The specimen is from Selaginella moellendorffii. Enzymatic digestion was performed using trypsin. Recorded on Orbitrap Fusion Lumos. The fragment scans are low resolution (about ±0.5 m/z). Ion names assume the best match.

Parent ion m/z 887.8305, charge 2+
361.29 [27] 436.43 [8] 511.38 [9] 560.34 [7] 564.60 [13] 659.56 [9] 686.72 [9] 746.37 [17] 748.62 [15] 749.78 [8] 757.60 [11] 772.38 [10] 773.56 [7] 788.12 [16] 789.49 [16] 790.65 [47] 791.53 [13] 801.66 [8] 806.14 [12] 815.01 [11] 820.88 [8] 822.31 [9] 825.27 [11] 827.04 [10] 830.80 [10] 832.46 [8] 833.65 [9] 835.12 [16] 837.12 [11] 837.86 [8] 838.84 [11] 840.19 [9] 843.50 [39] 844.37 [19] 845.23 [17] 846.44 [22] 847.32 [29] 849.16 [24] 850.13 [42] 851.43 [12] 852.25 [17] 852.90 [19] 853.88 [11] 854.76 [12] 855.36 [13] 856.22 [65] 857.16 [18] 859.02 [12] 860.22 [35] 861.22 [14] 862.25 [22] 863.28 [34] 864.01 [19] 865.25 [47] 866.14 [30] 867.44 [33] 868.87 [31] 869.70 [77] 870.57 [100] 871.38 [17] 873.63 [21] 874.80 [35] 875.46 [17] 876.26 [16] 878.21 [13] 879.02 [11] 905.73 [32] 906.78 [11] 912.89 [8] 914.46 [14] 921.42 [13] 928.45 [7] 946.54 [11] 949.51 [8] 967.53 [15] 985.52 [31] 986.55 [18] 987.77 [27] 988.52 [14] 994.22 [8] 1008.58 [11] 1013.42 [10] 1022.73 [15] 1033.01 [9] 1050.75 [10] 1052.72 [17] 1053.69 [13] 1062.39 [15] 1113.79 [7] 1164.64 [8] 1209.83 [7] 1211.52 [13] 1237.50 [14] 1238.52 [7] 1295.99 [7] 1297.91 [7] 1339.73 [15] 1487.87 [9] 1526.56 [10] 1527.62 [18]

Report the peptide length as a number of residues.
Residue count: 14.

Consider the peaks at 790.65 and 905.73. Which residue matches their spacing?
The spacing comes out at 115.08. That corresponds to aspartate (D), residue mass 115.03.

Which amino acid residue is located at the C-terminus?
The residue is arginine (R).

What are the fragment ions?
y3 436.43 | y4 564.60 | y6 790.65 | y6 isotope 791.53 | b7 870.57 | b7 isotope 871.38 | y7 905.73 | y7 isotope 906.78 | b8-H2O 967.53 | b8 985.52 | b8 isotope 986.55 | y8 1052.72 | y8 isotope 1053.69 | b10 1211.52 | b11 1339.73

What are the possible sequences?
TM[Oxidation]DDDEM[Oxidation]DPEQFNR
Confidence: 0.99

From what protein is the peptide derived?
DNA endonuclease activator Ctp1 C-terminal domain-containing protein (SELMODRAFT_445231, D8SGZ7), residues 78 to 91; the same sequence is also encoded elsewhere (other genes: 1).

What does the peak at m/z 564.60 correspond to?
The peak at m/z 564.60 is the ion y4, which here means the last 4 residues (QFNR), charge 1+.